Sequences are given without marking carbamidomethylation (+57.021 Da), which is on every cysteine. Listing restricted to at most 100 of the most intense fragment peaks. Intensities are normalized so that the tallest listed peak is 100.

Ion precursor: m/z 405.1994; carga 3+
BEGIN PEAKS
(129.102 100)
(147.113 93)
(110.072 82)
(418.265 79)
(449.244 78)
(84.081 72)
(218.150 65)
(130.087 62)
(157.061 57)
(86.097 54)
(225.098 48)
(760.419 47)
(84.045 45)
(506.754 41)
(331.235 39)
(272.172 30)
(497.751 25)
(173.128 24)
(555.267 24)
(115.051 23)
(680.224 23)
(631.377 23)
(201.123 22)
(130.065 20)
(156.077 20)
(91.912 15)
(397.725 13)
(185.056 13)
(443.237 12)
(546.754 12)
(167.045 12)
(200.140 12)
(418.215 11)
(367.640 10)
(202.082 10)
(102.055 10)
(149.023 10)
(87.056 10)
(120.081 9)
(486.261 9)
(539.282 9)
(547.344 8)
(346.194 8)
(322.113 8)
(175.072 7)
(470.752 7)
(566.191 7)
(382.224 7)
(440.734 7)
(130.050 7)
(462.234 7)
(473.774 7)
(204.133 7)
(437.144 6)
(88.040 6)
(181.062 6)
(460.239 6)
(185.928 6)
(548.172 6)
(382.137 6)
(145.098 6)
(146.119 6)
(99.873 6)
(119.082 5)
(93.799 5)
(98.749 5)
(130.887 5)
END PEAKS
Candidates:
1) SNN(deam)HENVSLAK (probable, 95%)
Mods: deamidation on N3
Chemical formula: C49H80N16O20
Calculated mass: 1212.5735 Da
Precursor mass error: +2.4 ppm
Source protein: YTH domain-containing protein 1 (YTHDC1, Q96MU7)
Residues: 362-372
Species: Homo sapiens
Measured neutral mass: 1212.576 Da
Explained peaks:
y1-H2O+	129.102
y1+	147.113
immonium H	110.072
y4+	418.265
y8++	449.244
immonium K-NH3	84.081
y2+	218.150
y1-NH3+	130.087
immonium L/I	86.097
y7+	760.419
immonium E-H2O	84.045
y9++	506.754
y3+	331.235
y9-H2O++	497.751
y10-NH3++	555.267
b6-NH3+	680.224
y6+	631.377
y2-NH3+	201.123
b2-NH3+	185.056
y2-H2O+	200.140
b2+	202.082
immonium E	102.055
immonium N	87.056
y8-NH3++	440.734
b4-NH3+	437.144
int(N(deam)HE)	382.137

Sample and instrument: The sample derives from Homo sapiens. Sample details: strain: U2OS; extract: His10-SUMO-2 conjugate purification (denaturing). Cleavage enzyme: trypsin. The fragmentation method was HCD.